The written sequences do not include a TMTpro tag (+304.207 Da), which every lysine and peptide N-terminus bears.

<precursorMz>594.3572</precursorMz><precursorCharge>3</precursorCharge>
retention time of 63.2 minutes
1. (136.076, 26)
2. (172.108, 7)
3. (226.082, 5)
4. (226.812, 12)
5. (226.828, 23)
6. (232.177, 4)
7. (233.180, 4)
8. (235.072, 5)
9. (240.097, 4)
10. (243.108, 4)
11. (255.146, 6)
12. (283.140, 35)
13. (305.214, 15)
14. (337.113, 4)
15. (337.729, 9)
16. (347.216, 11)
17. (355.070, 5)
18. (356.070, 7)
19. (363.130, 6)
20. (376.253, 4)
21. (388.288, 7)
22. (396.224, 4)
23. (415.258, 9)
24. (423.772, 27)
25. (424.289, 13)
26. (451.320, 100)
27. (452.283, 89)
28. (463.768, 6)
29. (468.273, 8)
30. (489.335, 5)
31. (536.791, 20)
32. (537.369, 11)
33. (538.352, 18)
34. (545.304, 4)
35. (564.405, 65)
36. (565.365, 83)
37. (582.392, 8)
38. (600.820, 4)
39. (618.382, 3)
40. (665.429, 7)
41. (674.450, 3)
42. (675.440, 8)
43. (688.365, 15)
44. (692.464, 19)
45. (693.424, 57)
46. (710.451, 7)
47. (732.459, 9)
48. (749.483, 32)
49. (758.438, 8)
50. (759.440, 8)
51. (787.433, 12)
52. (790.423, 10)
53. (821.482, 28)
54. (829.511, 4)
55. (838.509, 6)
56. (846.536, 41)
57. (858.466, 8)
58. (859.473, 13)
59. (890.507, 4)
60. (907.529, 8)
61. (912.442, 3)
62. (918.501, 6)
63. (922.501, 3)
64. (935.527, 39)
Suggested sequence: FIQQNPGQLK
Confidence in the match: very strong, 99%
Formula: C69[13C]14H135N17[15N]4O21
Theoretical neutral mass: 1780.0492 Da
Mass error: +0.3 ppm
Matched intensity: 69%
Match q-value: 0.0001
Peak identities: 243.108: int. QN, 283.140: int. PGQ, 305.214: intact tag, 396.224: int. PGQL, 415.258: y5-NH3 2+, 423.772: y5 2+, 424.289: a1, 451.320: y1, 452.283: b1, 537.369: a2, 564.405: y2, 565.365: b2, 665.429: a3, 674.450: y3-H2O, 675.440: y3-NH3, 692.464: y3, 693.424: b3, 732.459: y4-NH3, 749.483: y4, 821.482: b4, 829.511: y5-NH3, 846.536: y5, 907.529: a5, 918.501: b5-NH3, 935.527: b5
Another precursor seems to contribute: YYGVAYGYSK, charge 3, m/z 593.66; its peaks: 538.352: y2, 688.365: b3, 758.438: y4, 787.433: b4, 858.466: b5

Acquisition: Proteolysis was carried out with trypsin. MS used: Orbitrap Fusion Lumos.